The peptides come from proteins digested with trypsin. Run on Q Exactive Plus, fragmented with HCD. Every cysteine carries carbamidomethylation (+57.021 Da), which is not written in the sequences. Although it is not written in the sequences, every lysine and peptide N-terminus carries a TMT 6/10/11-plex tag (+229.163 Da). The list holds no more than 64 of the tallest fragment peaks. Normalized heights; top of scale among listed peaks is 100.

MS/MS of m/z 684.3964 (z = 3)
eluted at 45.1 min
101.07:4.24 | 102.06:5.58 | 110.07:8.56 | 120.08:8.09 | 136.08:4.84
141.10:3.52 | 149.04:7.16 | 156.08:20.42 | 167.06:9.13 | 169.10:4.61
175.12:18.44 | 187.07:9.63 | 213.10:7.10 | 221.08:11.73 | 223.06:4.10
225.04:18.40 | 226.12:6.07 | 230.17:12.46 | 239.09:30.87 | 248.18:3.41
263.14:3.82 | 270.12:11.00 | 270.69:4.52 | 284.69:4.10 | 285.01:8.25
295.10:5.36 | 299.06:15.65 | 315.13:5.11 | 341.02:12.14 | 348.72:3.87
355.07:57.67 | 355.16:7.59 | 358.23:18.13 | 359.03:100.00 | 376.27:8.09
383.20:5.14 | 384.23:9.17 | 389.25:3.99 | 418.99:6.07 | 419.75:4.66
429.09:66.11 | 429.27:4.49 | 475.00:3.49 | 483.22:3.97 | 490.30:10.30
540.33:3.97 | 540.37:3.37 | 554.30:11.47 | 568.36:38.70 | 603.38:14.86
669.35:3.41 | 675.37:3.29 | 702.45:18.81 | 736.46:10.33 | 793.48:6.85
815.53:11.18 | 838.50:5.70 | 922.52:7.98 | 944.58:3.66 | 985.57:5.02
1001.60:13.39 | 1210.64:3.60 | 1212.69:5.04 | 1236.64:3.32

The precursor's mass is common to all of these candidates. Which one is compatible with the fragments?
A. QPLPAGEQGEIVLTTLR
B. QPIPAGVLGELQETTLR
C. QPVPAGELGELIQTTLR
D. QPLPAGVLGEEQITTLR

Option A.

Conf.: 0.99
Explained peaks: 101.07 (imm. Q); 102.06 (imm. E); 175.12 (y1); 226.12 (internal PAG); 230.17 (tag ion); 315.13 (internal GEQ); 355.16 (internal PAGE); 358.23 (b1); 389.25 (y3); 483.22 (internal PAGEQ); 490.30 (y4); 540.37 (a3); 568.36 (b3); 603.38 (y5); 702.45 (y6); 736.46 (b5); 793.48 (b6); 815.53 (y7); 922.52 (b7); 944.58 (y8); 1001.60 (y9); 1236.64 (b10)